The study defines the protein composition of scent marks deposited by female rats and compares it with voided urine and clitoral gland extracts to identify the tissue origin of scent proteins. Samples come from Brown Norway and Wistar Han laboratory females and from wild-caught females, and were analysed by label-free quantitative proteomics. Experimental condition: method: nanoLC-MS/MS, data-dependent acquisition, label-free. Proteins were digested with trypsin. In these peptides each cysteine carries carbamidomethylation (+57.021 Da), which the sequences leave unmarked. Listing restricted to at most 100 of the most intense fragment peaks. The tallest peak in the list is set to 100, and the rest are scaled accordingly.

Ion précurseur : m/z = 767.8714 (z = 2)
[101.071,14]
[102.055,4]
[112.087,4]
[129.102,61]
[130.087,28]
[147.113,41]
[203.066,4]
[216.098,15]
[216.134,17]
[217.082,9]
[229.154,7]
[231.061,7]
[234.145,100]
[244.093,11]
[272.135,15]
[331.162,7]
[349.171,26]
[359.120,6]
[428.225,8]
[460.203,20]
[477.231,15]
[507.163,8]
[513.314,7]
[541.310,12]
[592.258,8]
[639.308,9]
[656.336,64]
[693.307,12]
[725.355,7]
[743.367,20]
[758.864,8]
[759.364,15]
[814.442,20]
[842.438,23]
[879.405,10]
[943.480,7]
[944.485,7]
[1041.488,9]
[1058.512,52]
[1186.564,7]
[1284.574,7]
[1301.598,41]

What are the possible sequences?
RDGVLDSVTDQDSK (very strong)

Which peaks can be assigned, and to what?
imm. Q at 101.07; imm. R-NH3 at 112.09; y_1-H2O at 129.10; y_1-NH3 at 130.09; y_1 at 147.11; internal DS at 203.07; internal DQ-CO at 216.10; y_2-H2O at 216.13; internal TD at 217.08; y_2 at 234.15; internal DQ at 244.09; b_2 at 272.14; y_3-H2O at 331.16; y_3 at 349.17; internal DQD at 359.12; b_4 at 428.23; y_4-NH3 at 460.20; y_4 at 477.23; a_5 at 513.31; b_5 at 541.31; y_5 at 592.26; b_6-NH3 at 639.31; b_6 at 656.34; y_6 at 693.31; b_7-H2O at 725.36; b_7 at 743.37; parent-H2O 2+ at 758.86; parent-NH3 2+ at 759.36; a_8 at 814.44; b_8 at 842.44; y_8 at 879.41; b_9 at 943.48; b_9 isotope at 944.49; b_10-NH3 at 1041.49; b_10 at 1058.51; b_11 at 1186.56; b_12-NH3 at 1284.57; b_12 at 1301.60

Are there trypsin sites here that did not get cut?
1 left uncut: after R1.

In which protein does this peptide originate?
Ig kappa chain C region, A allele (P01836), residues 48 to 61 (not unique: other genes encoding it, 5).

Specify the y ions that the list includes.
y1, y2, y3, y4, y5, y6 and y8.